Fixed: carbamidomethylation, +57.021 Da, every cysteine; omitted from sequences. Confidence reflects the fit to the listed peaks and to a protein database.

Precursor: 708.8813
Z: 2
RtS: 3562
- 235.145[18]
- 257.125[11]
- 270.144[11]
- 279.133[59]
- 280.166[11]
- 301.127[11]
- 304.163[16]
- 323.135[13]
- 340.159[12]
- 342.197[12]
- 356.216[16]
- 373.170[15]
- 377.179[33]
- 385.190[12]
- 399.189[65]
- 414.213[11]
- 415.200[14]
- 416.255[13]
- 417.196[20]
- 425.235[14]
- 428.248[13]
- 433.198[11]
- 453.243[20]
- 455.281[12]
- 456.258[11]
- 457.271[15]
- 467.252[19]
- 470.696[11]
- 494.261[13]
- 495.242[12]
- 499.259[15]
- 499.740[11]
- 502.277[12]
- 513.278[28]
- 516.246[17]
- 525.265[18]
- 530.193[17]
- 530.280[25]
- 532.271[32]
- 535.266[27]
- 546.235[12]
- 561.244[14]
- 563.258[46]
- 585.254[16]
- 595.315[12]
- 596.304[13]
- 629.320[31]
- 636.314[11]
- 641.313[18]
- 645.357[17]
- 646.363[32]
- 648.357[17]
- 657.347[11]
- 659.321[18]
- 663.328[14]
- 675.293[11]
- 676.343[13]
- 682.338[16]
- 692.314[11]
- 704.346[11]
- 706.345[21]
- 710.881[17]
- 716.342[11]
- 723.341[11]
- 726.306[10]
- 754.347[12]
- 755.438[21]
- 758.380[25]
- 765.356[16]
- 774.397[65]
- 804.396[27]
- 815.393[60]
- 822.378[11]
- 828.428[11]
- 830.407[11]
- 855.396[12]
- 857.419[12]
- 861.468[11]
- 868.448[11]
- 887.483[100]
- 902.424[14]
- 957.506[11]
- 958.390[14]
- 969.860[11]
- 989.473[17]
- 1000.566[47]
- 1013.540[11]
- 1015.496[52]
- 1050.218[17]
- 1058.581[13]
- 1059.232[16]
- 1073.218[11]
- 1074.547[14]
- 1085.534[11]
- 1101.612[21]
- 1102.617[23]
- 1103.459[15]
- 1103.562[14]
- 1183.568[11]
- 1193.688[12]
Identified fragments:
  304.163 y2 +ER
  532.271 y4 +VE
  645.357 y5 +L
  774.397 y6 +E
  887.483 y7 +I
  1000.566 y8 +L
  1101.612 y9 +T
  417.196 b4
  530.280 b5 +L
  399.189 b4-18
  356.216 internal-LIE
  1102.617 y9 isotope
Candidate: SDITLIELVEER (99%)
Molecular formula: C61H105N15O23 | Theoretical neutral mass: 1415.7508 Da | Mass error: -1.9 ppm | Explained intensity: 24% | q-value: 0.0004

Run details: Species sampled: Arabidopsis thaliana. Sample conditions: extract: IgG bead affinity purification, in-gel tryptic digest. The proteins underwent trypsin digestion. Recorded on maXis.